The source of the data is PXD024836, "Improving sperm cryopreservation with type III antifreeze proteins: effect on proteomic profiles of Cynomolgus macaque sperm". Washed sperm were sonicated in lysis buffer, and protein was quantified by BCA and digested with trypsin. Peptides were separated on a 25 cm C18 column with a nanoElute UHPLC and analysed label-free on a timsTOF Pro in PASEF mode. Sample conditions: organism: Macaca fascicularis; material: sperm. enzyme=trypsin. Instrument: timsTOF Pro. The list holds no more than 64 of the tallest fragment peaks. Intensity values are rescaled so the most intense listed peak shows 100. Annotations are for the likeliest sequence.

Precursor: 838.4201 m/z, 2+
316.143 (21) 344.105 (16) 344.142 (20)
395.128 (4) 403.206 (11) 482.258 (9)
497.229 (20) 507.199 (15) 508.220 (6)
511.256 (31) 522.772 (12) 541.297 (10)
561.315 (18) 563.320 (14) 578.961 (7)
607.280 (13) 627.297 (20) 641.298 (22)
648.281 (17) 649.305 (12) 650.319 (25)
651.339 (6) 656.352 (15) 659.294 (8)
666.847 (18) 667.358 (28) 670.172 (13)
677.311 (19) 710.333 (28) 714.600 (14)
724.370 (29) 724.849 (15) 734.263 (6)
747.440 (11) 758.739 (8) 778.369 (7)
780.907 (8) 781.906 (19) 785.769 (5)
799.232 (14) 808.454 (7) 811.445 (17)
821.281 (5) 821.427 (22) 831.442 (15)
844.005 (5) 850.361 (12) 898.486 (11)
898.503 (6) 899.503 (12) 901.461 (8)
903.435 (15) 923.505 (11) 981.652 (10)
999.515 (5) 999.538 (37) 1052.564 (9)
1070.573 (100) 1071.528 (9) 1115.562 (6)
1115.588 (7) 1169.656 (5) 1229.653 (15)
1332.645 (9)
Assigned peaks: 316.143 a3 | 344.142 b3 | 507.199 b4 | 561.315 y5 | 649.305 b12-H2O^2+ | 659.294 b6-H2O | 666.847 y12^2+ | 677.311 b6 | 724.370 y13^2+ | 778.369 b7 | 780.907 y14^2+ | 811.445 y7 | 898.503 y8 | 999.538 y9 | 1052.564 y10-H2O | 1070.573 y10 | 1169.656 y11
Likeliest peptide: N(deam)LDYVATSIHEAITK - 0.99
Mods: deamidation on N1
Theoretical neutral mass: 1674.8465 Da
Mass error: -12.4 ppm
Matched intensity: 37%
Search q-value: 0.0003
Residues whose order the peaks leave open: I9-H10, E11-K15